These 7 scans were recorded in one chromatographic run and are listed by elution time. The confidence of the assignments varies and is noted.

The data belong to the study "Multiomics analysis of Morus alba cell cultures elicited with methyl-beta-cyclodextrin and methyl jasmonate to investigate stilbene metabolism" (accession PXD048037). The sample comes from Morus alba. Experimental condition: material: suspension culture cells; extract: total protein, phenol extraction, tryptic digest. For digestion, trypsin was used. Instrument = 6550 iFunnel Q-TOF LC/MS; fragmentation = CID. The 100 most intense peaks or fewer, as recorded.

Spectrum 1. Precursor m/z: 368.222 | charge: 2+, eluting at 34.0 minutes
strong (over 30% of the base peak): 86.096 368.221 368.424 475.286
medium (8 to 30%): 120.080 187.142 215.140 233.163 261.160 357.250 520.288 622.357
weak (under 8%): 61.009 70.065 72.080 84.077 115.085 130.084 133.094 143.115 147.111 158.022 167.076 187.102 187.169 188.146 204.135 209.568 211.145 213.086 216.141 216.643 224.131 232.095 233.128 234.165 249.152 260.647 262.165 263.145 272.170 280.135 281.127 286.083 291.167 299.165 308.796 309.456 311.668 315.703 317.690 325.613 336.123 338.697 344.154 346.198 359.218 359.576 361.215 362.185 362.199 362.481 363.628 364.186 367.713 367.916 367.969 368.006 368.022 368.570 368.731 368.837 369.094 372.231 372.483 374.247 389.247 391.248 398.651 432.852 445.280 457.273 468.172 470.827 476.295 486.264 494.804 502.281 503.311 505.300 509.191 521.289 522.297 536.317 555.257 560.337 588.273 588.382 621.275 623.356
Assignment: LFLASGK (0.98)
Fragment matches: 475.29 is y(5) | 86.10 is imm(L/I) | 368.22 is precursor++ | 233.16 is a(2) | 120.08 is imm(F) | 261.16 is b(2) | 622.36 is y(6) | 147.11 is y(1) | 362.20 is y(4) | 234.17 is a(2) isotope | 291.17 is y(3) | 623.36 is y(6) isotope | 374.25 is b(3) | 359.22 is precursor-H2O++ | 204.14 is y(2) | 457.27 is y(5)-H2O | 445.28 is b(4) | 262.17 is b(2) isotope

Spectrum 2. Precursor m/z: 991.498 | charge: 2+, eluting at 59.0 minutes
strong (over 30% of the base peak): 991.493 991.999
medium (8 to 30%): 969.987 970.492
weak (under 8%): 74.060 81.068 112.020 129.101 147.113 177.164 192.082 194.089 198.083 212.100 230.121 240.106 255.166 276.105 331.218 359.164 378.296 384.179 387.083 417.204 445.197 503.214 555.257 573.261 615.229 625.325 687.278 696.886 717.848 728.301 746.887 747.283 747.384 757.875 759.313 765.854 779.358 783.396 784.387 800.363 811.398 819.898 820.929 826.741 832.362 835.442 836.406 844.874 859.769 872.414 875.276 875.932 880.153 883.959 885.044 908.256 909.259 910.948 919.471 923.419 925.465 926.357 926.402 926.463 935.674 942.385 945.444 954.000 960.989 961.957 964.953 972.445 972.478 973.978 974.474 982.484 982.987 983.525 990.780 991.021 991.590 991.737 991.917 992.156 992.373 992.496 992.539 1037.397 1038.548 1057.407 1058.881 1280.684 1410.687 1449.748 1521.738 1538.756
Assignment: [Carbamyl]-TAQTQEELLAAHLEQEK (0.90)
Fragment matches: 991.49 is precursor++ | 783.40 is y(6) | 925.47 is y(8) | 129.10 is y(1)-H2O | 555.26 is b(5)-H2O | 982.99 is precursor-H2O++ isotope | 982.48 is precursor-H2O++ | 883.96 is y(15)++ | 811.40 is y(14)-NH3++ | 1038.55 is y(9) | 919.47 is y(16)++ | 926.40 is b(8)-H2O | 1280.68 is y(11) | 198.08 is b(2)-H2O | 910.95 is y(16)-NH3++ | 573.26 is b(5) | 926.46 is y(8) isotope | 147.11 is y(1) | 1449.75 is b(13) | 445.20 is b(4) | 74.06 is imm(T)

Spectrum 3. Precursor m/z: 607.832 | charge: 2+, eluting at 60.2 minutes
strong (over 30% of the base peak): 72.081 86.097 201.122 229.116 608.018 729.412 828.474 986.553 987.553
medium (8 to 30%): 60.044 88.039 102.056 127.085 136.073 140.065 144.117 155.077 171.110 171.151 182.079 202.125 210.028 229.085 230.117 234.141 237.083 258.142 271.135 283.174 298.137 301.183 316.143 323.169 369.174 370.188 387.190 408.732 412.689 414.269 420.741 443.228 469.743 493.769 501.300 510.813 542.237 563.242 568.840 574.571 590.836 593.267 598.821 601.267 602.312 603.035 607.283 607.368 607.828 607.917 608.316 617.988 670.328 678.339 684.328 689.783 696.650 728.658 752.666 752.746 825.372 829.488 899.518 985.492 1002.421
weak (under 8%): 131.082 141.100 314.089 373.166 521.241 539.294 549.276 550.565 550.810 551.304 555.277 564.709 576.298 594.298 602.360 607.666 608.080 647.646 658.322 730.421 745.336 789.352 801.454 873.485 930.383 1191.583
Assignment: no reliable match

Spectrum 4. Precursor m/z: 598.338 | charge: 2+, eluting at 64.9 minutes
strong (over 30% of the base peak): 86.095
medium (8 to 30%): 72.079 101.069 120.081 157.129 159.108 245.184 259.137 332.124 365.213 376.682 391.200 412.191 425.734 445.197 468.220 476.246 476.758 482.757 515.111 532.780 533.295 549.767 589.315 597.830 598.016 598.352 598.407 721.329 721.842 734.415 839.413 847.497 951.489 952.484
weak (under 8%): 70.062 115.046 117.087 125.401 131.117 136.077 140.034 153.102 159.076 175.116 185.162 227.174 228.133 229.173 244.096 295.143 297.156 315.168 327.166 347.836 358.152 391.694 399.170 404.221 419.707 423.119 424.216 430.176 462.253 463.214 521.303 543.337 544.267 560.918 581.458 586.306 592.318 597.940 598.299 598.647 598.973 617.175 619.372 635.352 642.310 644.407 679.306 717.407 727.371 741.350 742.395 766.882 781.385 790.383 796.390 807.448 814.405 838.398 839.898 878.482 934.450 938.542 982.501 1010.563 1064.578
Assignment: SK[Carbamyl]PEPAQGLIL (0.50); else [Carbamyl]-SKPEPAQGLIL (0.25); else something else (0.25)
These differ only in where the modification sits.
Fragment matches under the best match: 86.10 is imm(L/I) | 476.25 is b(9)++ | 391.20 is b(7)++ | 245.18 is y(2) | 259.14 is b(2) | 951.49 is b(9) | 532.78 is b(10)++ | 327.17 is b(6)++ | 838.40 is b(8) | 297.16 is int(PAQ) | 934.45 is b(9)-NH3 | 419.71 is b(8)++ | 227.17 is y(2)-H2O | 70.06 is imm(P) | 1064.58 is b(10) | 781.39 is b(7)

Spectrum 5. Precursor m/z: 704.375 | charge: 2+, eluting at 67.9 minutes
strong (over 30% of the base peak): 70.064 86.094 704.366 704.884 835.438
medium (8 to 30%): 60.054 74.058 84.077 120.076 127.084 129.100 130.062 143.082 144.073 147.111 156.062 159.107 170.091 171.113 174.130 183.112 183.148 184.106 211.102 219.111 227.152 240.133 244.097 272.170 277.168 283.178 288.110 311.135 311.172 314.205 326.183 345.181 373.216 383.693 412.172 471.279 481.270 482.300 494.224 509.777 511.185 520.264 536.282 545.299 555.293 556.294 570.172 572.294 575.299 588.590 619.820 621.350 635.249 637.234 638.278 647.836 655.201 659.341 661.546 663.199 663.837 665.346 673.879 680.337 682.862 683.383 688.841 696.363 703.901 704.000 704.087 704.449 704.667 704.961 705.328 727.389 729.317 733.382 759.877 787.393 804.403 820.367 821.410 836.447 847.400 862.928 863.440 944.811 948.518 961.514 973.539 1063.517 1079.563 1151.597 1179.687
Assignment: IGSAMLDVFK[Carbamyl]QR (0.90)
Fragment matches: 86.09 is imm(L/I) | 835.44 is y(6) | 621.35 is y(4) | 555.29 is b(6)-H2O | 240.13 is b(3)-H2O | 647.84 is y(11)++ | 787.39 is b(8) | 1079.56 is y(8) | 556.29 is b(6)-H2O isotope | 311.17 is b(4)-H2O | 948.52 is y(7) | 836.45 is y(6) isotope | 171.11 is b(2)

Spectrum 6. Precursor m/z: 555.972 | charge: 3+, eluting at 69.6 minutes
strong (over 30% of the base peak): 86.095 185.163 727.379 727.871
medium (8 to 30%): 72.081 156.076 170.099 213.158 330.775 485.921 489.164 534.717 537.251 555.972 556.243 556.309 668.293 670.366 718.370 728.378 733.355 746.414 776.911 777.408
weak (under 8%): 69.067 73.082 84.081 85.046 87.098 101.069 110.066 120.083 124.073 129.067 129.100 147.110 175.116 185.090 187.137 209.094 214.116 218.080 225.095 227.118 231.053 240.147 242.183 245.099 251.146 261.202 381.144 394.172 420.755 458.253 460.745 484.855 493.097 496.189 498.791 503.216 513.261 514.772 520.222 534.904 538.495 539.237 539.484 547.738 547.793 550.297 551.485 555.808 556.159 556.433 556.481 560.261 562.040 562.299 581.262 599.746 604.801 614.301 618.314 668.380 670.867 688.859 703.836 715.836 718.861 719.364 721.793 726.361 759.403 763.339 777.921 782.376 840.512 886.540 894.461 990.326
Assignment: IVNLDDHIALACAGLK (0.40); else something else (0.60)
Fragment matches: 86.10 is imm(L/I) | 727.38 is y(14)++ | 185.16 is a(2) | 776.91 is y(15)++ | 213.16 is b(2) | 556.31 is precursor+++ isotope | 555.97 is precursor+++ | 777.41 is y(15)++ isotope | 72.08 is imm(V) | 746.41 is y(8) | 670.37 is y(13)++ | 718.37 is y(14)-H2O++ | 84.08 is imm(K-NH3) | 129.07 is int(AG) | 719.36 is y(14)-NH3++ isotope | 129.10 is y(1)-H2O | 550.30 is precursor-NH3+++ | 498.79 is y(10)++ | 718.86 is y(14)-NH3++ | 547.79 is y(11)-NH3++ | 604.80 is y(12)-H2O++ | 87.10 is imm(L/I) isotope | 670.87 is y(13)++ isotope | 460.75 is b(8)++ | 147.11 is y(1) | 562.30 is y(6) | 214.12 is int(VN)

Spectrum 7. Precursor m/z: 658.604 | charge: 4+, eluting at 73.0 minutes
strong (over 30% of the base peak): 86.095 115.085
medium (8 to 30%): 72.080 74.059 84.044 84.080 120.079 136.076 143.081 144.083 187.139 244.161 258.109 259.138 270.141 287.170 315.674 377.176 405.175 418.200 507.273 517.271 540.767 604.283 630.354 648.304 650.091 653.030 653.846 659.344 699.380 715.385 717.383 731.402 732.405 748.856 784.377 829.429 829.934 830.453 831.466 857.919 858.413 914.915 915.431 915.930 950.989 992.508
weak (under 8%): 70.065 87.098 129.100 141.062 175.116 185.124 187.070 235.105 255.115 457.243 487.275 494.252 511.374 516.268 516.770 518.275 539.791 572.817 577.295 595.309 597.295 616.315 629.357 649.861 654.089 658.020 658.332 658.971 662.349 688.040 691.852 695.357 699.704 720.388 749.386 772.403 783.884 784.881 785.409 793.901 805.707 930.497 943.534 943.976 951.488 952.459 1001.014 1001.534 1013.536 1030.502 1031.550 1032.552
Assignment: EHLHVVKPTTTVDEALETLVENR at M+1 (0.90)
Fragment matches: 86.10 is imm(L/I) | 517.27 is y(4) | 829.93 is b(15)++ isotope | 829.43 is b(15)++ | 72.08 is imm(V) | 630.35 is y(5) | 992.51 is b(18)-NH3++ | 715.39 is b(6) | 653.85 is precursor-H2O++++ | 74.06 is imm(T) | 731.40 is y(6) | 418.20 is y(3) | 259.14 is y(4)++ | 84.04 is imm(E-H2O) | 732.41 is y(6) isotope | 84.08 is imm(K-NH3) | 720.39 is b(13)-H2O++ | 654.09 is precursor-NH3++++ | 1001.01 is b(18)++ | 70.07 is imm(P) | 87.10 is imm(L/I) isotope | 616.32 is b(5) | 793.90 is b(14)++ | 487.28 is y(8)++ | 175.12 is y(1) | 518.28 is y(4) isotope